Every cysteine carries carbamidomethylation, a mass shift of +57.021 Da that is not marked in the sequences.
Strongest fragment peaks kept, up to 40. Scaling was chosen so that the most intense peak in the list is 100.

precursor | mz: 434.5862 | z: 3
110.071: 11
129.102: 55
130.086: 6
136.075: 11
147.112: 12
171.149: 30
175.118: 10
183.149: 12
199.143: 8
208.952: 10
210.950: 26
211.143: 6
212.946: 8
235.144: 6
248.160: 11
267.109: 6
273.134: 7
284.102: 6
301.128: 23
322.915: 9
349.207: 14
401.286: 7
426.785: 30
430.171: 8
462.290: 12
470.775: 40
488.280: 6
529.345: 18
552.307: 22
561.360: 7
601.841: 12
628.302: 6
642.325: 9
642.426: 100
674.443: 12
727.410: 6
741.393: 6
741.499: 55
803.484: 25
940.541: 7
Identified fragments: 147.112 = y(1)+ +K | 248.160 = y(2)+ +T | 349.207 = y(3)+ +T | 462.290 = y(4)+ +L | 561.360 = y(5)+ +V | 674.443 = y(6)+ +L | 803.484 = y(7)+ +E | 940.541 = y(8)+ +H | 470.775 = y(8)++ | 552.307 = y(9)++ +Y | 601.841 = y(10)++ +V | 199.143 = b(2)+ +VV | 628.302 = b(5)+ +YHE | 741.393 = b(6)+ +L | 129.102 = y(1)-H2O+ | 130.086 = y(1)-NH3+ | 171.149 = a(2)+ | 430.171 = internal YHE | 110.071 = H immonium | 136.075 = Y immonium
Plausible peptides:
  VVYHELVLTTK (99%)
PTMs: none | Molecular formula: C61H100N14O17 | Calculated monoisotopic mass: 1300.7391 Da | Mass error: -1.8 ppm | Matched intensity: 47% | Cleavages seen: 10 of 10 | Order not fixed by the main ion series: none

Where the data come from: Material from Homo sapiens was analysed. Fragmentation method: HCD.